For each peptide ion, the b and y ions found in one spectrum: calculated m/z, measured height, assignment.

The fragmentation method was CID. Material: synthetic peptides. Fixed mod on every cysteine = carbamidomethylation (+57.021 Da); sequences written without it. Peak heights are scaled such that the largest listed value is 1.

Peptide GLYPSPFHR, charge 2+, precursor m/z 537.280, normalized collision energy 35
171.113/0.01 "b2" | 175.119/0.02 "y1" | 278.653/0.03 "y4^2" | 312.178/0.02 "y2" | 322.169/0.03 "y5^2" | 334.176/0.12 "b3" | 370.696/0.52 "y6^2" | 431.229/0.02 "b4" | 450.224/0.01 "b8^2" | 452.227/0.70 "y7^2"
459.246/0.01 "y3" | 508.769/0.01 "y8^2" | 518.261/0.02 "b5" | 556.299/0.17 "y4" | 615.314/0.01 "b6" | 643.331/0.09 "y5" | 740.384/1.00 "y6" | 762.382/0.01 "b7" | 899.441/0.03 "b8" | 903.447/0.04 "y7"
1016.531/0.01 "y8"

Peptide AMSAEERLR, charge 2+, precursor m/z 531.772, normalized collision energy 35
175.119/0.75 "y1" | 203.085/0.21 "b2" | 287.177/0.67 "y4^2" | 288.203/0.48 "y2" | 290.117/0.17 "b3" | 351.698/0.06 "y5^2" | 361.154/0.04 "b4" | 387.217/0.17 "y6^2" | 388.174/0.04 "b7^2" | 430.733/0.77 "y7^2"
444.304/1.00 "y3" | 490.197/0.17 "b5" | 496.253/0.36 "y8^2" | 573.347/0.65 "y4" | 619.239/0.11 "b6" | 702.389/0.16 "y5" | 773.426/0.11 "y6" | 775.340/0.47 "b7" | 860.458/0.50 "y7" | 888.424/0.73 "b8"
991.499/0.01 "y8"

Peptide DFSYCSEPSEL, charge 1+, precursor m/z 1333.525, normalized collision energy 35
445.229/0.23 "y4" | 513.198/0.04 "b4" | 574.272/0.06 "y5" | 661.304/0.06 "y6" | 673.229/0.08 "b5" | 760.261/0.03 "b6" | 821.335/0.15 "y7" | 889.303/1.00 "b7" | 984.398/0.15 "y8" | 986.356/0.04 "b8"
1071.430/0.09 "y9" | 1073.388/0.10 "b9" | 1202.431/0.81 "b10" | 1218.498/0.02 "y10"

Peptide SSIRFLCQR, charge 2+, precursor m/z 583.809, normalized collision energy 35
175.071/0.12 "b2" | 175.119/0.12 "y1" | 222.632/0.01 "b4^2" | 288.155/0.02 "b3" | 296.166/0.01 "b5^2" | 303.178/0.09 "y2" | 352.708/0.02 "b6^2" | 362.184/0.01 "y5^2" | 432.723/0.04 "b7^2" | 440.235/0.07 "y6^2"
444.257/0.31 "b4" | 463.208/0.40 "y3" | 496.753/0.20 "b8^2" | 496.777/0.20 "y7^2" | 540.293/0.06 "y8^2" | 576.292/0.41 "y4" | 591.325/0.06 "b5" | 704.409/0.59 "b6" | 723.361/1.00 "y5" | 864.440/0.28 "b7"
879.462/0.01 "y6" | 992.498/0.40 "b8" | 992.546/0.40 "y7"

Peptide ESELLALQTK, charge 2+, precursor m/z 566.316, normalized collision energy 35
217.082/0.01 "b2" | 248.160/0.11 "y2" | 337.216/0.01 "y6^2" | 346.124/0.04 "b3" | 376.219/0.27 "y3" | 393.758/0.01 "y7^2" | 458.279/0.01 "y8^2" | 459.209/0.06 "b4" | 489.303/0.61 "y4" | 501.795/0.01 "y9^2"
560.340/1.00 "y5" | 572.293/0.01 "b5" | 643.330/0.11 "b6" | 673.424/0.52 "y6" | 756.414/0.09 "b7" | 786.508/0.13 "y7" | 884.472/0.05 "b8" | 915.551/0.06 "y8" | 985.520/0.03 "b9" | 1002.583/0.01 "y9"

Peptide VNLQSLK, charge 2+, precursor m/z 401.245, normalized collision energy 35
147.113/0.07 "y1" | 214.119/0.47 "b2" | 238.147/0.01 "y4^2" | 260.197/0.03 "y2" | 294.689/0.02 "y5^2" | 327.203/0.12 "b3" | 347.229/0.18 "y3" | 351.711/0.03 "y6^2" | 455.261/0.04 "b4" | 475.287/0.27 "y4"
542.293/0.01 "b5" | 588.372/1.00 "y5" | 655.377/0.03 "b6" | 702.414/0.28 "y6"